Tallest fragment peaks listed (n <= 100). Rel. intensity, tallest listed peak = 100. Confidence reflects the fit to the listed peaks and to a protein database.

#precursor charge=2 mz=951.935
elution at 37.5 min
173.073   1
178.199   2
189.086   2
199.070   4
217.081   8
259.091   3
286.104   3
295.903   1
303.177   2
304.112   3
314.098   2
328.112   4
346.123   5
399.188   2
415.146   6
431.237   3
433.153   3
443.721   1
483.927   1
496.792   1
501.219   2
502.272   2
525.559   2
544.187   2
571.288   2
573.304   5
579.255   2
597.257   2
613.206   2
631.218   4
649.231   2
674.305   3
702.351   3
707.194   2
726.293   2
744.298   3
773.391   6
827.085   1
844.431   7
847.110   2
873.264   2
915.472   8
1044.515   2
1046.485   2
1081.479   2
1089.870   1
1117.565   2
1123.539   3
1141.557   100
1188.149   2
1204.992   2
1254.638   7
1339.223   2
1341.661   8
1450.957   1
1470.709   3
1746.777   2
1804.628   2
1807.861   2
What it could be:
1. TDSEESLPEAAAEAAGAGAR - 0.99
Mods: none
Elemental formula: C76H123N23O34
Bond coverage: 15 of 19
Observed mass: 1901.855 Da
Order not fixed by the main ion series: T1-D2, G16-A17, G18-R20
Annotation: y3 +GAR at 303.177 | y5 +GA at 431.237 | y6 +A at 502.272 | y7 +A at 573.304 | y8 +E at 702.351 | y9 +A at 773.391 | y10 +A at 844.431 | y11 +A at 915.472 | y12 +E at 1044.515 | y13 +P at 1141.557 | y13^2+ at 571.288 | y14 +L at 1254.638 | y15 +S at 1341.661 | y16 +E at 1470.709 | b2 +TD at 217.081 | b3 +S at 304.112 | b4 +E at 433.153 | b6 +ES at 649.231 | y13-H2O at 1123.539 | b2-H2O at 199.070 | b3-H2O at 286.104 | b4-H2O at 415.146 | b5-H2O at 544.187 | b6-H2O at 631.218 | b7-H2O at 744.298 | a2 at 189.086 | internal EE at 259.091 | internal SEE-H2O at 328.112 | internal SEE at 346.123

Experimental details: Sample conditions: run type: standard. Ion dissociation was performed by HCD. These are synthetic peptides, not a digest.